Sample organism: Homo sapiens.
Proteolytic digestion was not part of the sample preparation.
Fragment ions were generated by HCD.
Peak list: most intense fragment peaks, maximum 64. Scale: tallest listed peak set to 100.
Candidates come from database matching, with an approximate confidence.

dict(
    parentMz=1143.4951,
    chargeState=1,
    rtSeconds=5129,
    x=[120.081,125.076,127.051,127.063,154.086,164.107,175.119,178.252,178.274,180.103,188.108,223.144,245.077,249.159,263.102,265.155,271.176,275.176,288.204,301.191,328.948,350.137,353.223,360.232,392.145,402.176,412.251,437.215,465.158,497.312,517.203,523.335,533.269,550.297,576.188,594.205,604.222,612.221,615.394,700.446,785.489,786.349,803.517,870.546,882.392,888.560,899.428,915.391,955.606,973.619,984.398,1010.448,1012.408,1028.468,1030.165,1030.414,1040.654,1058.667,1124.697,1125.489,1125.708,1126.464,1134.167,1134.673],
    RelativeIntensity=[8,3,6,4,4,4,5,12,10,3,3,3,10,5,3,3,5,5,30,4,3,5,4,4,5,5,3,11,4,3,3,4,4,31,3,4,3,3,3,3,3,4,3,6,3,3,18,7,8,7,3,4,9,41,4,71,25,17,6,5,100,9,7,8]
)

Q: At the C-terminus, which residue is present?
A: Leucine or isoleucine (L/I).

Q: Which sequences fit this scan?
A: DEFSDFDRL [very strong, 99%]

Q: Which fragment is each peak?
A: 120.081: imm(F) | 245.077: b2 | 288.204: y2 | 350.137: int(FSD) | 392.145: b3 | 533.269: y4-NH3 | 550.297: y4 | 594.205: b5 | 899.428: y7 | 1012.408: b8 | 1028.468: y8 | 1125.489: parent-H2O | 1126.464: parent-NH3

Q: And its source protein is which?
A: Epsin-1 (EPN1, Q9Y6I3), residues 402 to 410.

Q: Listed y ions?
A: y2, y4, y7 and y8.

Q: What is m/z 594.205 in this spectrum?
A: You are looking at b5 at m/z 594.205, which corresponds to the first 5 residues (DEFSD), charge 1+.

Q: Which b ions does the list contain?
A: b2, b3, b5 and b8.